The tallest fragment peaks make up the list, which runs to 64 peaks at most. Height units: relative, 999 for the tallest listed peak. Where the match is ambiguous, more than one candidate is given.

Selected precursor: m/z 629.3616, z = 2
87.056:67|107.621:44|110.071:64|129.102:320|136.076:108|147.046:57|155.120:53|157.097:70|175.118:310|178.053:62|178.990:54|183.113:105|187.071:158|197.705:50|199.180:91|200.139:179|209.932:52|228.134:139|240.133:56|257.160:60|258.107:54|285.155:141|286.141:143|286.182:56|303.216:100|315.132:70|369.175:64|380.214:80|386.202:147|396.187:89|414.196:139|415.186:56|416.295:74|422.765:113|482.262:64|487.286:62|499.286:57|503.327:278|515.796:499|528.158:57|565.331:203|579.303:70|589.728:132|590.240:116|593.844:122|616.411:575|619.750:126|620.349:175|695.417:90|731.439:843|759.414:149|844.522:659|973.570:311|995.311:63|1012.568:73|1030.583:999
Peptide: AGVGEIDLSIKR (99%)
PTMs: none
Chemical formula: C54H96N16O18
Calculated monoisotopic mass: 1256.7089 Da
Error: -0.2 ppm
Explained intensity: 75%
Bonds covered: 11 of 11
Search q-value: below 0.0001
Protein match: Carboxy-terminal processing protease (BATR1942_08490, A0ABM5LXJ9)
Precursor neutral mass: 1256.709 Da
Order not shown by the fragments: none
Explained peaks: GV-CO internal 129.102, GV internal 157.097, y1+ 175.118, GE internal 187.071, a3+ 200.139, b3+ 228.134, a4+ 257.160, b4+ 285.155, y2-NH3+ 286.182, y2+ 303.216, a5+ 386.202, b5-H2O+ 396.187, b5+ 414.196, y3+ 416.295, y7++ 422.765, y8++ 487.286, y4+ 503.327, y9++ 515.796, y10++ 565.331, y11++ 593.844, y5+ 616.411, p-H2O++ 620.349, y6+ 731.439, y7+ 844.522, y8+ 973.570, y9-H2O+ 1012.568, y9+ 1030.583

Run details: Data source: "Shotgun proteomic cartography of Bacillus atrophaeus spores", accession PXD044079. The sample was sourced from Bacillus atrophaeus ATCC 9372. Sample details: strain: ATCC 9372; material: spores; extract: SDS-PAGE single band, trypsin digest. Peptides were generated by digestion with trypsin. The mass spectrometer was Q Exactive HF.